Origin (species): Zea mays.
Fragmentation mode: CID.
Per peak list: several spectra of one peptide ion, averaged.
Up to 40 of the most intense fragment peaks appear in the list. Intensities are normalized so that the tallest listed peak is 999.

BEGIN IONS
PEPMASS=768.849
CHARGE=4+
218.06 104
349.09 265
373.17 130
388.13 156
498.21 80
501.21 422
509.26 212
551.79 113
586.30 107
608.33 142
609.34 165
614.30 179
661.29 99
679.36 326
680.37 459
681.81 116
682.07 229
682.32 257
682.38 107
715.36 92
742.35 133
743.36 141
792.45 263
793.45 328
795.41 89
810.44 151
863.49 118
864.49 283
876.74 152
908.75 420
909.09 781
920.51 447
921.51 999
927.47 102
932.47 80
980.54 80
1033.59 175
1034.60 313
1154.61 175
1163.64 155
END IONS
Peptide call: C(+57.02)GMPGASAC(+57.02)SNPAAHLSWDGIHLTEAAYK
Posterior probability: 60%
Competing matches: none of these - 40%
Peak annotations: b2 (218.06), b3 (349.09), y10(2+) (551.79), y26(4+) (681.81), y26(4+) iso1 (682.07), y6 (682.32), y7 (795.41), y26(3+) (908.75), y26(3+) iso1 (909.09), y8 (932.47)